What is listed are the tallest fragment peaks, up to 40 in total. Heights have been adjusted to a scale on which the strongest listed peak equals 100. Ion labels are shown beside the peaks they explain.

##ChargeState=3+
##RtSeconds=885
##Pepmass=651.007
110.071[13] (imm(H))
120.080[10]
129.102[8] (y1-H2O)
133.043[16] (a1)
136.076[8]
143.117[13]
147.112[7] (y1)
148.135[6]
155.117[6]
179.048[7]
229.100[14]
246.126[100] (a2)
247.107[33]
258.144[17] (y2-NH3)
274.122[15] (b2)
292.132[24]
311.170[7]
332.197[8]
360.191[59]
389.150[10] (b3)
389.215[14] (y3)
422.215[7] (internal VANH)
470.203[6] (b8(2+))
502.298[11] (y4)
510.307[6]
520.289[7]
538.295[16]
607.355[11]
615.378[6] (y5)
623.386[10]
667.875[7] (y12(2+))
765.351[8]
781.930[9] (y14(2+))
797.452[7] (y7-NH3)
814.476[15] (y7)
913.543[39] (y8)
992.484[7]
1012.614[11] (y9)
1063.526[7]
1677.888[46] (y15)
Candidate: C[Carbamidomethyl]LDEVANHVVQALLNQK
Confidence in the match: high
Modified residues: carbamidomethylation on C1; Elemental formula: C83H139N25O27S; Monoisotopic mass: 1949.9993 Da; Intensity explained: 58%; Bond coverage: 10 of 16; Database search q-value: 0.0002

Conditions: Digestion of the proteins employed trypsin. Which instrument? Orbitrap Fusion Lumos.